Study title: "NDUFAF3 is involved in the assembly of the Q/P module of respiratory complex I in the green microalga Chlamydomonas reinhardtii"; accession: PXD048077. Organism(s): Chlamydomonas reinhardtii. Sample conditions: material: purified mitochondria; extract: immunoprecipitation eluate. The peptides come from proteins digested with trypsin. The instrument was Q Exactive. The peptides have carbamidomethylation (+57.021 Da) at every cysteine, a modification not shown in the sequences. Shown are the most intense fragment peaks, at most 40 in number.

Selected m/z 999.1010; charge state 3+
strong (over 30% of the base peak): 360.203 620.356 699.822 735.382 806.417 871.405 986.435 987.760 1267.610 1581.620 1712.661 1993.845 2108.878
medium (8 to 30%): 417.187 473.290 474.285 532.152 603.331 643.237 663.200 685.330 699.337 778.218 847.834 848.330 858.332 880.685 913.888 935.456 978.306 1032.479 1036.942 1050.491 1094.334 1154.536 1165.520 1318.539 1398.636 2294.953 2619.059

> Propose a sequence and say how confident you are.
VLMPDEWDPALM[Oxidation]GDDEDDEADFINAR (99%)

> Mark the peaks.
y6: 735.382
b8: 986.435
b11: 1267.610
y7: 806.417
y5: 620.356
y14: 1581.620
y3: 360.203
b7: 871.405
internal PDEWD: 643.237
y4: 473.290
y10: 1165.520
b10: 1154.536
b6: 685.330
y9: 1050.491
y9-H2O: 1032.479
y8: 935.456
y5-NH3: 603.331

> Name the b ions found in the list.
b6, b7, b8, b10 and b11.

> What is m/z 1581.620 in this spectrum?
The peak at m/z 1581.620 is the ion y14, which here means the last 14 residues (GDDEDDEADFINAR), charge 1+.

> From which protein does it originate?
Nucleoside diphosphate kinase 6 (CHLRE_16g654300v5, Q69B19), residues 202 to 227.

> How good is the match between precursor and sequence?
Against the calculated m/z of 999.0918, the error is +9.2 ppm.